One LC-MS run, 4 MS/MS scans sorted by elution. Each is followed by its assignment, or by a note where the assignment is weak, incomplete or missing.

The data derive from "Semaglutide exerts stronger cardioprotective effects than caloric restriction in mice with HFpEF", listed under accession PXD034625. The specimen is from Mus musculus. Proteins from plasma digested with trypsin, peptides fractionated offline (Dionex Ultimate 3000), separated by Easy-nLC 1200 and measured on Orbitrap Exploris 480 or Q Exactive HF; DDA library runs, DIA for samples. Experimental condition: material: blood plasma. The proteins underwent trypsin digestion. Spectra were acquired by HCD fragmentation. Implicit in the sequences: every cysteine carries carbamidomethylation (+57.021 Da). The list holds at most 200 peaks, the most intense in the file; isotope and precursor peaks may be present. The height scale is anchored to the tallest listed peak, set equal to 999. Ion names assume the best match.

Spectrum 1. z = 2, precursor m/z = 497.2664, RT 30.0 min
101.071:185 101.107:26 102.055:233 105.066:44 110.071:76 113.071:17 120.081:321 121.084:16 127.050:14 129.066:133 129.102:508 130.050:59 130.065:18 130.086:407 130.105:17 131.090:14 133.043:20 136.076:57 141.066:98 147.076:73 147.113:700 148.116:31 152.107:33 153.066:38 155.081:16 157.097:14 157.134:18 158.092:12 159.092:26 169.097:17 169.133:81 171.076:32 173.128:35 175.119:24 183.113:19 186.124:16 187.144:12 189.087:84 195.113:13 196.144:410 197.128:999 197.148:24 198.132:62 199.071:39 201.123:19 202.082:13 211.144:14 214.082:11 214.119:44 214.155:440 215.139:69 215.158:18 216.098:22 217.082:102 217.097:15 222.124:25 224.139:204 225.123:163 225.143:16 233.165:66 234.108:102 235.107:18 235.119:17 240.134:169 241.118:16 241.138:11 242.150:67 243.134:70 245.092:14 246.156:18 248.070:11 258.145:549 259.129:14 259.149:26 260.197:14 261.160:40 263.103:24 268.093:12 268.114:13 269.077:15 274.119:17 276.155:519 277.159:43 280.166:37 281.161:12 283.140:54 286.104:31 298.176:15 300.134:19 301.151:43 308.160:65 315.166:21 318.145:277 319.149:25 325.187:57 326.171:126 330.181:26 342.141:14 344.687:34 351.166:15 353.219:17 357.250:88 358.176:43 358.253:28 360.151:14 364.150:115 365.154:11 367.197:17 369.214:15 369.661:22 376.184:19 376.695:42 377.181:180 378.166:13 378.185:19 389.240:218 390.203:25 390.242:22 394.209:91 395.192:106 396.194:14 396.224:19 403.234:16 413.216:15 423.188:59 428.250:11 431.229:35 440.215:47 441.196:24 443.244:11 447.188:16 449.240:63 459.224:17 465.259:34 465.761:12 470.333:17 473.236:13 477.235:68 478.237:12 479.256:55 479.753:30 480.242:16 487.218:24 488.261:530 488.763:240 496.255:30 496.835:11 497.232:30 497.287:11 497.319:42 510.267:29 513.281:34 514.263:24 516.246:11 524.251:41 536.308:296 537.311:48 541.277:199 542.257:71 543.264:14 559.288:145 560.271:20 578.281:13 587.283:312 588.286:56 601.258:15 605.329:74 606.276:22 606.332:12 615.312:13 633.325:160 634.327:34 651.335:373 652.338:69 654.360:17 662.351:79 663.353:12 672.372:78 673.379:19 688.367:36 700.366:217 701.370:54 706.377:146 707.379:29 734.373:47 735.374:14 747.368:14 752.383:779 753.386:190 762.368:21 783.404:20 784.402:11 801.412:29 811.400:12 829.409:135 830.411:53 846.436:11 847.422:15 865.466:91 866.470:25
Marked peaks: 147.113 [y1 +K] | 276.155 [y2 +E] | 389.240 [y3 +I] | 536.308 [y4 +F] | 651.335 [y5 +S(fo)] | 326.171 [y5 2+] | 752.383 [y6 +T] | 376.695 [y6 2+] | 865.466 [y7 +L] | 242.150 [b2 +QL] | 847.422 [b7] | 129.102 [y1-H2O] | 130.086 [y1-NH3] | 258.145 [y2-H2O] | 259.129 [y2-NH3] | 633.325 [y5-H2O] | 734.373 [y6-H2O] | 224.139 [b2-H2O] | 225.123 [b2-NH3] | 325.187 [b3-H2O] | 440.215 [b4-H2O] | 441.196 [b4-NH3] | 587.283 [b5-H2O] | 700.366 [b6-H2O] | 829.409 [b7-H2O] | 101.071 [a1] | 214.155 [a2] | 488.261 [precursor-H2O 2+] | 187.144 [int LT-CO] | 189.087 [int TS(fo)-CO] | 197.128 [int LT-H2O] | 199.071 [int TS(fo)-H2O] | 215.139 [int LT] | 217.082 [int TS(fo)] | 233.165 [int FI-CO] | 235.107 [int S(fo)F-CO] | 243.134 [int IE] | 245.092 [int S(fo)F-H2O] | 261.160 [int FI] | 263.103 [int S(fo)F] | 358.176 [int S(fo)FI-H2O] | 364.150 [int TS(fo)F] | 376.184 [int S(fo)FI] | 390.203 [int FIE] | 477.235 [int LTS(fo)F] | 101.107 [Imm-K] | 102.055 [Imm-E] | 120.081 [Imm-F] | 121.084 [Imm-F 13C] | 131.090 [y1-NH3 13C] | 148.116 [y1 13C] | 198.132 [int LT-H2O 13C] | 215.158 [a2 13C] | 225.143 [b2-H2O 13C] | 259.149 [y2-H2O 13C] | 277.159 [y2 13C] | 365.154 [int TS(fo)F 13C] | 390.242 [y3 13C] | 478.237 [int LTS(fo)F 13C] | 488.763 [precursor-H2O 2+ 13C] | 537.311 [y4 13C] | 588.286 [b5-H2O 13C] | 634.327 [y5-H2O 13C] | 652.338 [y5 13C] | 701.370 [b6-H2O 13C] | 735.374 [y6-H2O 13C] | 753.386 [y6 13C] | 830.411 [b7-H2O 13C] | 866.470 [y7 13C]
Sequence: QLTS(fo)FIEK (90%)
Chemical formula: C45H72N10O15; Stretches of unproven order: none

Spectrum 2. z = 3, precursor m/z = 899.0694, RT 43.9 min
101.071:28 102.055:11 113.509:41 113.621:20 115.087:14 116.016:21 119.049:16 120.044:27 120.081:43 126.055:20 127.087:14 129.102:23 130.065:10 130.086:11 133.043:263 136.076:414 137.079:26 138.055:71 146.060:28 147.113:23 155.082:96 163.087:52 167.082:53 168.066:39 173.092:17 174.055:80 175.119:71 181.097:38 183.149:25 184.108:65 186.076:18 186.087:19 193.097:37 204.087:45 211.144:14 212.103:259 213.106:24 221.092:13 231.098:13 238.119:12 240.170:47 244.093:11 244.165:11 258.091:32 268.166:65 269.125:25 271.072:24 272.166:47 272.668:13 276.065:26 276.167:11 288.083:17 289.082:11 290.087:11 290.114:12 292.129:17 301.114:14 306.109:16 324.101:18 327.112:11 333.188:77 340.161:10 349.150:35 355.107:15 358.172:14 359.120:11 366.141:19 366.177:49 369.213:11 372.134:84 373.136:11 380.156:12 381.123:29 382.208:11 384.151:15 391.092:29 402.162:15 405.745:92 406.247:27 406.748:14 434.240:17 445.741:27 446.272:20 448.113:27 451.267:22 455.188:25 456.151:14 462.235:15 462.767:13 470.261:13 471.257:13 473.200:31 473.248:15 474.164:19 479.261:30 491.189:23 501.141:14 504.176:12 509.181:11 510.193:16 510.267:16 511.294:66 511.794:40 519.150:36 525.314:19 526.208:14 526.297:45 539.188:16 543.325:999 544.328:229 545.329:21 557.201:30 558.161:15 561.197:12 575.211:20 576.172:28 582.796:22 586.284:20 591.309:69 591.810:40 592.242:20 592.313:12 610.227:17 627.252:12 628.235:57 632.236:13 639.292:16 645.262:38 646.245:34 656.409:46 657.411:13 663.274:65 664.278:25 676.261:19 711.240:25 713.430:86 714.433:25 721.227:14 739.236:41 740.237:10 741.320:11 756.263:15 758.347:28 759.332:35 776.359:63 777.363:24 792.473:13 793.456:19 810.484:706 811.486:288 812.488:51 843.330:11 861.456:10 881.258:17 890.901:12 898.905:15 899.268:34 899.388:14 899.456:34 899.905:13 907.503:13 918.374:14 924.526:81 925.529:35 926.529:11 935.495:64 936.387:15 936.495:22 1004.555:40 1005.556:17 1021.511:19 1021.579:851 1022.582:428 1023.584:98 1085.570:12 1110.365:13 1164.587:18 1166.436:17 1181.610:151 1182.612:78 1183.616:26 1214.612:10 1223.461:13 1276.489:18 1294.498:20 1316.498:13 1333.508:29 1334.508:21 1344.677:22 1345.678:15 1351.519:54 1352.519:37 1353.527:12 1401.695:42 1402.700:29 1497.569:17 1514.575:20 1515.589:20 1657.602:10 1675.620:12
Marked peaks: 175.119 [y1 +R] | 276.167 [y2 +T] | 333.188 [y3 +G] | 446.272 [y4 +I] | 543.325 [y5 +P] | 272.166 [y5 2+] | 656.409 [y6 +I] | 713.430 [y7 +G] | 810.484 [y8 +P] | 405.745 [y8 2+] | 924.526 [y9 +N] | 462.767 [y9 2+] | 1021.579 [y10 +P] | 511.294 [y10 2+] | 1181.610 [y11 +C] | 591.309 [y11 2+] | 1344.677 [y12 +Y] | 1401.695 [y13 +G] | 306.109 [b2 +W(kyn)D] | 491.189 [b4 +GQ] | 592.242 [b5 +T] | 663.274 [b6 +A] | 776.359 [b7 +I] | 936.387 [b8 +C] | 1166.436 [b10 +DD] | 1223.461 [b11 +G] | 1294.498 [b12 +A] | 1351.519 [b13 +G] | 1514.575 [b14 +Y] | 525.314 [y5-H2O] | 526.297 [y5-NH3] | 792.473 [y8-H2O] | 793.456 [y8-NH3] | 907.503 [y9-NH3] | 1004.555 [y10-NH3] | 1164.587 [y11-NH3] | 582.796 [y11-NH3 2+] | 474.164 [b4-NH3] | 575.211 [b5-NH3] | 645.262 [b6-H2O] | 646.245 [b6-NH3] | 758.347 [b7-H2O] | 759.332 [b7-NH3] | 918.374 [b8-H2O] | 1276.489 [b12-H2O] | 1333.508 [b13-H2O] | 1497.569 [b14-NH3] | 1657.602 [b15-NH3] | 163.087 [a1] | 127.087 [int PG-CO] | 155.082 [int PG] | 173.092 [int TA] | 183.149 [int IP-CO] | 184.108 [int PN-CO] | 186.087 [int GQ] | 193.097 [int GY-CO] | 211.144 [int IP] | 212.103 [int PN] | 221.092 [int GY] | 244.093 [int DGA] | 258.091 [int CP] | 268.166 [int PGI] | 269.125 [int NPG] | 276.065 [int CD] | 288.083 [int DDG] | 292.129 [int AGY] | 301.114 [int DGQ] | 324.101 [int YC] | 349.150 [int GAGY] | 358.172 [int GQTA] | 359.120 [int DDGA] | 366.177 [int PNPG] | 369.213 [int PIGT] | 372.134 [int CPN] | 381.123 [int GYC] | 382.208 [int NPGI] | 391.092 [int CDD] | 402.162 [int DGQT] | 448.113 [int CDDG] | 479.261 [int PNPGI] | 504.176 [int ICDD] | 101.071 [Imm-Q] | 133.043 [Imm-C(cam)] | 136.076 [Imm-Y] | 137.079 [Imm-Y 13C] | 213.106 [int PN 13C] | 272.668 [y5 2+ 13C] | 373.136 [int CPN 13C] | 406.247 [y8 2+ 13C] | 406.748 [y8 2+ 13C2] | 511.794 [y10 2+ 13C] | 544.328 [y5 13C] | 545.329 [y5 13C2] | 591.810 [y11 2+ 13C] | 592.313 [y11 2+ 13C2] | 657.411 [y6 13C] | 664.278 [b6 13C] | 714.433 [y7 13C] | 777.363 [b7 13C] | 811.486 [y8 13C] | 812.488 [y8 13C2] | 925.529 [y9 13C] | 926.529 [y9 13C2] | 1005.556 [y10-NH3 13C] | 1022.582 [y10 13C] | 1023.584 [y10 13C2] | 1182.612 [y11 13C] | 1183.616 [y11 13C2] | 1334.508 [b13-H2O 13C] | 1345.678 [y12 13C] | 1352.519 [b13 13C] | 1353.527 [b13 13C2] | 1402.700 [y13 13C] | 1515.589 [b14 13C]
Sequence: W(kyn)DGQTAICDDGAGYCPNPGIPIGTR (90%)
Chemical formula: C113H171N33O40S2; Stretches of unproven order: W1-D2, G3-Q4

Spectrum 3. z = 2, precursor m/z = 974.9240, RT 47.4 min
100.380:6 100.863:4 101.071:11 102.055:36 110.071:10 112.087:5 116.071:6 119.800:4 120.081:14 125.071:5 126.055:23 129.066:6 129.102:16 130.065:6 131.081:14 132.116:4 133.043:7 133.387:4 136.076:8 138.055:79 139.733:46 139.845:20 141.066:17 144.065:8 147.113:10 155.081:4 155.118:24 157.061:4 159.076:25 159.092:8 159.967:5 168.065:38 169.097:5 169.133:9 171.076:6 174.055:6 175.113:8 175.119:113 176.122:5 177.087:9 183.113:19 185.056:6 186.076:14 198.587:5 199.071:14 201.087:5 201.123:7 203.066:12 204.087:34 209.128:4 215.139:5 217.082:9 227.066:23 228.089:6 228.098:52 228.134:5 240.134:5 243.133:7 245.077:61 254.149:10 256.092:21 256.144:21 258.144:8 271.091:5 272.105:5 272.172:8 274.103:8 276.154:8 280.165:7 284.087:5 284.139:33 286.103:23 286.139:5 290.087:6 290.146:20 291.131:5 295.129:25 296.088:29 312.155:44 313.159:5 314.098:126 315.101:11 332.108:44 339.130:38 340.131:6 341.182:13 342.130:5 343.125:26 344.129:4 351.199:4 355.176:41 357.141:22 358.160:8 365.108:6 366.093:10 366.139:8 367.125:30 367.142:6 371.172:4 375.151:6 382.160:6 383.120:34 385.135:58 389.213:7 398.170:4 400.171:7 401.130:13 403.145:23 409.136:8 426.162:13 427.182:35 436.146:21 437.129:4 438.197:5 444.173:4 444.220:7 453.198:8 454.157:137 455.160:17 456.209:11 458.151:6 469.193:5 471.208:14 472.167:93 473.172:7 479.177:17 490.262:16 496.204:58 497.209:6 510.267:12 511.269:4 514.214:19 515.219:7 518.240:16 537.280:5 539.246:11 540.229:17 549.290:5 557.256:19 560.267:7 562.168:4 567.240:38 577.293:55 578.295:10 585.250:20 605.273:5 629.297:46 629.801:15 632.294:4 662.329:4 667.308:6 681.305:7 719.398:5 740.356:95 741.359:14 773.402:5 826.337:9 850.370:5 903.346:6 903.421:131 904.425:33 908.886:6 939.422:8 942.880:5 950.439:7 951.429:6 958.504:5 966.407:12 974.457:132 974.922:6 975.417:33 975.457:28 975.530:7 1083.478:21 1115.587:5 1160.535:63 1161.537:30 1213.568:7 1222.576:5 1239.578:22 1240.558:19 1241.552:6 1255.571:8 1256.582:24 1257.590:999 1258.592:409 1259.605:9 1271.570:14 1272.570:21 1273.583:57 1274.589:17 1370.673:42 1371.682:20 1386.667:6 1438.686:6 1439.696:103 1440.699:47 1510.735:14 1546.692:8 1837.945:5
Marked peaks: -
Sequence: unknown

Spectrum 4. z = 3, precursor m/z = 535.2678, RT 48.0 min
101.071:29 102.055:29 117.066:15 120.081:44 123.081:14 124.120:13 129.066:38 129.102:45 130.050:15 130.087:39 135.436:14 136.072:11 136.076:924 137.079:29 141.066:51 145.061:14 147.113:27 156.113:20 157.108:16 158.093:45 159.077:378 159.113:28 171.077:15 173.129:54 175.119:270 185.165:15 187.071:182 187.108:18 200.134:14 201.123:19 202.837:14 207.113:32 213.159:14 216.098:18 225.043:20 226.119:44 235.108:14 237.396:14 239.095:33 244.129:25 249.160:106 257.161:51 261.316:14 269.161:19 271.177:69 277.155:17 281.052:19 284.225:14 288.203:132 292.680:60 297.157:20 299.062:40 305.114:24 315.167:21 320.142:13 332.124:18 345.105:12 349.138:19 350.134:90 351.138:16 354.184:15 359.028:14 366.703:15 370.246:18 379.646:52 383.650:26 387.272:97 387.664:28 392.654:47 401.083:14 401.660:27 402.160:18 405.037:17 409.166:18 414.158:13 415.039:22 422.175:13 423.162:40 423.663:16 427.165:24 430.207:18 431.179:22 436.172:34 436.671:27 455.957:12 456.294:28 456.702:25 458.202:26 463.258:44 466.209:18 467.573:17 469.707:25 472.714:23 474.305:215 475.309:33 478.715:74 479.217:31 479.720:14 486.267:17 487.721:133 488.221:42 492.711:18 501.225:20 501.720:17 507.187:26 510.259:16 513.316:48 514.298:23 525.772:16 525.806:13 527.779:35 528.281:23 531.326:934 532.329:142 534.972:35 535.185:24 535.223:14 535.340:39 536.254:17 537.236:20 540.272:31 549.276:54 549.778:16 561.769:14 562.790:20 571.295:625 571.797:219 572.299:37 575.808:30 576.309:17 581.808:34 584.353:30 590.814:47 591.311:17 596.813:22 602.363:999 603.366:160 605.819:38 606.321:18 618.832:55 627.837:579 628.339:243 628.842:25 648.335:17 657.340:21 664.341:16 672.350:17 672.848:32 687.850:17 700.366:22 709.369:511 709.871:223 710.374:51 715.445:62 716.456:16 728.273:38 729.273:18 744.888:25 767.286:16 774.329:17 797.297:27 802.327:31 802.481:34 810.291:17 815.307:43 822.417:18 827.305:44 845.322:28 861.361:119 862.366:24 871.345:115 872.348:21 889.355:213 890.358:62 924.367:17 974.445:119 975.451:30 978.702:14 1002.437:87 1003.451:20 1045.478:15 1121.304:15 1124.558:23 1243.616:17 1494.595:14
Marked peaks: 175.119 [y1 +R] | 288.203 [y2 +L] | 387.272 [y3 +V] | 474.305 [y4 +S] | 531.326 [y5 +G] | 602.363 [y6 +A] | 715.445 [y7 +I] | 802.481 [y8 +S] | 527.779 [y10 2+ +E(na)T] | 571.295 [y11 2+ +S] | 627.837 [y12 2+ +I] | 709.369 [y13 2+ +Y] | 744.888 [y14 2+ +A] | 187.071 [b2 +DA] | 350.134 [b3 +Y] | 802.327 [b7] | 889.355 [b8 +S] | 1002.437 [b9 +I] | 157.108 [y1-H2O] | 158.093 [y1-NH3] | 271.177 [y2-NH3] | 370.246 [y3-NH3] | 456.294 [y4-H2O] | 513.316 [y5-H2O] | 514.298 [y5-NH3] | 257.161 [y5-H2O 2+] | 584.353 [y6-H2O] | 292.680 [y6-H2O 2+] | 1124.558 [y11-NH3] | 618.832 [y12-H2O 2+] | 700.366 [y13-H2O 2+] | 332.124 [b3-H2O] | 871.345 [b8-H2O] | 159.077 [a2] | 774.329 [a7] | 861.361 [a8] | 974.445 [a9] | 101.071 [int AG-CO] | 117.066 [int GS-CO] | 129.066 [int AG] | 145.061 [int GS] | 159.113 [int SV-CO] | 173.129 [int IS-CO] | 185.165 [int VL-CO] | 187.108 [int SV] | 201.123 [int IS] | 207.113 [int AY-CO] | 213.159 [int VL] | 216.098 [int AGS] | 226.119 [int GSV-H2O] | 235.108 [int AY] | 244.129 [int GSV] | 249.160 [int YI-CO] | 277.155 [int YI] | 315.167 [int AGSV] | 136.076 [Imm-Y] | 137.079 [Imm-Y 13C] | 351.138 [b3 13C] | 475.309 [y4 13C] | 528.281 [y10 2+ 13C] | 532.329 [y5 13C] | 571.797 [y11 2+ 13C] | 572.299 [y11 2+ 13C2] | 603.366 [y6 13C] | 628.339 [y12 2+ 13C] | 628.842 [y12 2+ 13C2] | 709.871 [y13 2+ 13C] | 710.374 [y13 2+ 13C2] | 862.366 [a8 13C] | 872.348 [b8-H2O 13C] | 890.358 [b8 13C] | 975.451 [a9 13C]
Sequence: DAYISETSIAGSVLR, carrying a sodium ion in place of a proton (+21.982 Da) at an undetermined site (90%)